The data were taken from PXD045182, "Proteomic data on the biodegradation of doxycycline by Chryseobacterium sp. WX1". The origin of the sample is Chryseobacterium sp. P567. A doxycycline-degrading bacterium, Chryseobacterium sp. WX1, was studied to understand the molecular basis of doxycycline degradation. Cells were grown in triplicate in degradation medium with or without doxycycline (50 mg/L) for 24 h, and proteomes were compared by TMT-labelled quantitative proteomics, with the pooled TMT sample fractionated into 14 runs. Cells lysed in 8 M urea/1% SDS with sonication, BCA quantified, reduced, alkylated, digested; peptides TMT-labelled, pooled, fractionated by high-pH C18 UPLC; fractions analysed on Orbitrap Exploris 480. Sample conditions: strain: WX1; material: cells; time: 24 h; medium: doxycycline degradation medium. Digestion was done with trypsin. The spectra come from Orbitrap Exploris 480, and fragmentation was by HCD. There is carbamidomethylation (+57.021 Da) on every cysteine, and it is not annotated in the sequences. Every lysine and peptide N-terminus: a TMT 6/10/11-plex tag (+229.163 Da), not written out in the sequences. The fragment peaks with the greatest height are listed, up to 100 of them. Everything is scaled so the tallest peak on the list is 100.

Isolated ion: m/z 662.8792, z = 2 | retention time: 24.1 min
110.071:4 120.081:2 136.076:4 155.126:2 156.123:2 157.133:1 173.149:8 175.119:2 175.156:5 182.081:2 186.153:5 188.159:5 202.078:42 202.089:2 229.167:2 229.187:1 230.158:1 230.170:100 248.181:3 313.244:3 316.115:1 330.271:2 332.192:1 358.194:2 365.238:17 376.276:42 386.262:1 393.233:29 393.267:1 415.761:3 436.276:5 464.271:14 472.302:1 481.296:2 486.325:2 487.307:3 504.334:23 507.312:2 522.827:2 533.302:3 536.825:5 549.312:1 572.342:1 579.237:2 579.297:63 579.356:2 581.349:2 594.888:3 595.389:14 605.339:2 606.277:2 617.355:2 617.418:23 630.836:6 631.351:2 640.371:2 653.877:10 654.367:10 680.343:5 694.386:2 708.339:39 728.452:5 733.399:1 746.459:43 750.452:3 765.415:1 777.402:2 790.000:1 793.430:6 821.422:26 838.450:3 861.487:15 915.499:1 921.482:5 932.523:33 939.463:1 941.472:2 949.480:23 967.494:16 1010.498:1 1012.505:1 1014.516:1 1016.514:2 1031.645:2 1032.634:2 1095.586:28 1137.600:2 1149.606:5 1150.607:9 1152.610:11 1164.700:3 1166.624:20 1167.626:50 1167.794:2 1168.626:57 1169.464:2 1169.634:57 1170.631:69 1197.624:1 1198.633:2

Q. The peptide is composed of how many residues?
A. Residues: 7.

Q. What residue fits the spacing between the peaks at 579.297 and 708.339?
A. Delta = 129.042; match: glutamate (E) (residue mass 129.043).

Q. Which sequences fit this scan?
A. YADELQK (99%)

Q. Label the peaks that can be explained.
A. {"376.276": "y1 +K", "504.334": "y2 +Q", "617.418": "y3 +L", "746.459": "y4 +E", "861.487": "y5 +D", "932.523": "y6 +A", "393.233": "b1 +Y", "464.271": "b2 +A", "579.297": "b3 +D", "708.339": "b4 +E", "821.422": "b5 +L", "949.480": "b6 +Q", "486.325": "y2-H2O", "487.307": "y2-NH3", "728.452": "y4-H2O", "915.499": "y6-NH3", "365.238": "a1", "436.276": "a2", "680.343": "a4", "793.430": "a5", "921.482": "a6", "653.877": "parent-H2O^2", "654.367": "parent-NH3^2", "316.115": "internal ADE", "136.076": "imm. Y", "230.170": "cleaved tag"}

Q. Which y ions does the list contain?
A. y1, y2, y3, y4, y5 and y6.

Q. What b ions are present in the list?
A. b1, b2, b3, b4, b5 and b6.

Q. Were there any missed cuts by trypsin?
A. Zero missed sites.